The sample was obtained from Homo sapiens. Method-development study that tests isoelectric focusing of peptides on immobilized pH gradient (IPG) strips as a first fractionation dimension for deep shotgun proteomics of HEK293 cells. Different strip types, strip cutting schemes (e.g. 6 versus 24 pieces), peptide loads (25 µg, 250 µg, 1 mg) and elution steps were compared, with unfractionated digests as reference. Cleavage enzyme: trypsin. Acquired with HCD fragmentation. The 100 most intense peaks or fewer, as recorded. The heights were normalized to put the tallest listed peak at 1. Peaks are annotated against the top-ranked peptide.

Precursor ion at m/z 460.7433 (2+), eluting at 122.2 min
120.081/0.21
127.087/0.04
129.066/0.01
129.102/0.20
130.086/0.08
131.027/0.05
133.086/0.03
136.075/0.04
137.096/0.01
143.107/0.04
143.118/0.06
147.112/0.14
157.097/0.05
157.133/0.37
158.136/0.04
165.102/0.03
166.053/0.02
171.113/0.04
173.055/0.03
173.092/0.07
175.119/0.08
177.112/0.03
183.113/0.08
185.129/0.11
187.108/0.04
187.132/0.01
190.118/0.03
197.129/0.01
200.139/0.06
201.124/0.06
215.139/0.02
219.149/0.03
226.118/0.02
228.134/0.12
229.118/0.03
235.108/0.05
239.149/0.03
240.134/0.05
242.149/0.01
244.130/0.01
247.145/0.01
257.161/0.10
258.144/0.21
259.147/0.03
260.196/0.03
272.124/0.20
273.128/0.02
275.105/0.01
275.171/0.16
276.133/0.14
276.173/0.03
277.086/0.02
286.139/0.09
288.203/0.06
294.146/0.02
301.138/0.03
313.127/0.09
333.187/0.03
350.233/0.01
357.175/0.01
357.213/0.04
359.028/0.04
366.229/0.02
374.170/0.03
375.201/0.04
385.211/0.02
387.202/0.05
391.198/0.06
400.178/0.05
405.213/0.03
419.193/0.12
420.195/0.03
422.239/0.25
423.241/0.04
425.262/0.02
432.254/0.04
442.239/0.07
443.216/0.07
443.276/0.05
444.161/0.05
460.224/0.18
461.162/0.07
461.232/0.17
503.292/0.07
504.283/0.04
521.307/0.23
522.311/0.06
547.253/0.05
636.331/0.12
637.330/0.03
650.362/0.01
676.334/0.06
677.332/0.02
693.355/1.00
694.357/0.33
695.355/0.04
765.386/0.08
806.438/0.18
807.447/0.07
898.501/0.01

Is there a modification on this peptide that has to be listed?
Yes. What should be reported: carbamylation on the N-terminus.

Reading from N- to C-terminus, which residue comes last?
K, lysine.

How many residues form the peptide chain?
The peptide has 8 residues.

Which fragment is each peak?
147.11: y1, 275.17: y2, 422.24: y3, 521.31: y4, 636.33: y5, 693.36: y6, 806.44: y7, 228.13: b2, 400.18: b4, 129.10: y1-H2O, 130.09: y1-NH3, 258.14: y2-NH3, 405.21: y3-NH3, 504.28: y4-NH3, 676.33: y6-NH3, 200.14: a2, 257.16: a3, 143.12: IG-CO internal, 171.11: IG internal, 173.06: GD internal, 219.15: VF-CO internal, 247.15: VF internal, 272.12: GDV internal, 276.13: FQ internal, 286.14: IGD internal, 375.20: VFQ internal, 419.19: GDVF internal, 120.08: immonium F, 259.15: y2-NH3 isotope, 273.13: GDV internal isotope, 276.17: y2 isotope, 420.20: GDVF internal isotope, 423.24: y3 isotope, 522.31: y4 isotope, 637.33: y5 isotope, 677.33: y6-NH3 isotope, 694.36: y6 isotope, 695.36: y6 2nd isotope, 807.45: y7 isotope

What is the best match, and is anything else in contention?
[Carbamyl]-AIGDVFQK (0.99)

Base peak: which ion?
That peak, m/z 693.355, is y6: the last 6 residues (GDVFQK), charge 1+.

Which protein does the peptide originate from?
Protein phosphatase 1F (PPM1F, P49593), residues 327 to 334.

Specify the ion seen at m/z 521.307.
At m/z 521.307 the ion is y4, which denotes the last 4 residues (VFQK), charge 1+.